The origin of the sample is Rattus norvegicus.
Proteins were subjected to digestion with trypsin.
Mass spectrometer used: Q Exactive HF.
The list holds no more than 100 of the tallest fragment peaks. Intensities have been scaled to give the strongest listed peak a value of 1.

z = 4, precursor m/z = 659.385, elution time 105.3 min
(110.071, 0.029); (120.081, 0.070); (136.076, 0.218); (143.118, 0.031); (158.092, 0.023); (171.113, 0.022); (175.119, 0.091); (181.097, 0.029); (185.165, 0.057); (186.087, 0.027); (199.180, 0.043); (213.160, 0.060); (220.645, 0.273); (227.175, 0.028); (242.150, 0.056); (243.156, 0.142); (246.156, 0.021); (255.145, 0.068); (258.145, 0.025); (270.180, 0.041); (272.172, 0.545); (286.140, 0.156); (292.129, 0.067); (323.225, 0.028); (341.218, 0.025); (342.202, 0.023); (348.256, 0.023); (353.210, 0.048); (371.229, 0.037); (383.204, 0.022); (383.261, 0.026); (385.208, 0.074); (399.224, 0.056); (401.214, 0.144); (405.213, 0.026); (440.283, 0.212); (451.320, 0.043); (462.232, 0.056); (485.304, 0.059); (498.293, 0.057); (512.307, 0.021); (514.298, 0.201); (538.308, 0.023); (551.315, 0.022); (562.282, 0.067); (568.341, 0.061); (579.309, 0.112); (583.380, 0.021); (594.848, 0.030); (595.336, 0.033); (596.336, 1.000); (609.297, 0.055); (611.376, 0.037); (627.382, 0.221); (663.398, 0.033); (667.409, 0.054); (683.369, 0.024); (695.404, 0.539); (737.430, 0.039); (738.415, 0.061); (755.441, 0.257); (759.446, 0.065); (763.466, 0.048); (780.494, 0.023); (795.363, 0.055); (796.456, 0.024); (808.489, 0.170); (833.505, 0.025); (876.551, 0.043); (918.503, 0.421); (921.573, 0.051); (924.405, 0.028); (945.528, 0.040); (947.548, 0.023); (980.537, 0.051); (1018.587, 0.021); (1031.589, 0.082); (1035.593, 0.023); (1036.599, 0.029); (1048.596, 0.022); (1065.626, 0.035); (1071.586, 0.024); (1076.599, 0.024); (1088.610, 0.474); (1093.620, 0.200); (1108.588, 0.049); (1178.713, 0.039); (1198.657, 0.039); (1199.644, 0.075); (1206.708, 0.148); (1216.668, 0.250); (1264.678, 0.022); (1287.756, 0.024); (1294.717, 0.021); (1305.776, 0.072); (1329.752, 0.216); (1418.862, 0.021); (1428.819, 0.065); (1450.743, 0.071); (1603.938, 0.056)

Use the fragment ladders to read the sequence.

A neutral mass of 2633.511 Da follows from the precursor at m/z 659.385 with charge 4+.

y ladder as read from the C-terminus, with water plus a proton (19.018) as the base:
y1 175.119: +156.101 = R
y2 272.172: +97.053 = P
y3 401.214: +129.042 = E
y4 514.298: +113.084 = L/I
y5 627.382: +113.084 = L/I
y6 755.441: +128.059 = Q
y7 918.503: +163.062 = Y
y8 1031.589: +113.086 = L/I
y9 1088.610: +57.021 = G
y10 1216.668: +128.058 = Q
y11 1329.752: +113.084 = L/I
y12 1428.819: +99.067 = V
Spacing between the final y ion and MH+: 1205.70 = a stretch that the mass alone does not identify

b ladder from the N-terminus, baseline proton = 1.007:
b2 596.336: +595.329 = a gap that fits Q + Y, after taking off the terminal +304.21 (order open)
b3 695.404: +99.068 = V
b4 808.489: +113.085 = L/I
b5 921.573: +113.084 = L/I
b6 1036.599: +115.026 = D
b7 1093.620: +57.021 = G
b8 1206.708: +113.088 = L/I
b9 1305.776: +99.068 = V
b10 1418.862: +113.086 = L/I
b12 1603.938: +185.076 = a gap that fits A + N, or G + Q (order open)

Combined: (595.329 Da)VLLDGLVLQGLYQLLEPR. These steps give only the mass of each gap. I and L are not distinguished.

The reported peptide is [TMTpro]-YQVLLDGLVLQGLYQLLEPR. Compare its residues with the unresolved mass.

Gap 595.329 -> [TMTpro]-YQ (595.329)
Its calculated mass is 2633.512 Da, and the precursor gives 2633.511.

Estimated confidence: 0.99
Annotation: 136.076 (immonium Y), 143.118 (GL-28 internal), 158.092 (y1-17), 171.113 (GL internal), 175.119 (y1), 185.165 (VL-28 internal), 186.087 (QG internal), 199.180 (LL-28 internal), 213.160 (VL internal), 227.175 (LL internal), 242.150 (LQ internal), 255.145 (y2-17), 270.180 (GLV internal), 272.172 (y2), 286.140 (LDG internal), 292.129 (YQ internal), 341.218 (QVL internal), 342.202 (LLD internal), 383.204 (y3-18), 385.208 (DGLV internal), 399.224 (LLDG internal), 401.214 (y3), 405.213 (LYQ internal), 440.283 (a1), 462.232 (QGLY internal), 514.298 (y4), 568.341 (a2), 579.309 (b2-17), 596.336 (b2), 627.382 (y5), 667.409 (a3), 695.404 (b3), 737.430 (y6-18), 738.415 (y6-17), 755.441 (y6), 780.494 (a4), 808.489 (b4), 918.503 (y7), 921.573 (b5), 1018.587 (b6-18), 1031.589 (y8), 1036.599 (b6), 1065.626 (a7), 1071.586 (y9-17), 1076.599 (b7-17), 1088.610 (y9), 1093.620 (b7), 1178.713 (a8), 1198.657 (y10-18), 1199.644 (y10-17), 1206.708 (b8), 1216.668 (y10), 1287.756 (b9-18), 1305.776 (b9), 1329.752 (y11), 1418.862 (b10), 1428.819 (y12), 1603.938 (b12)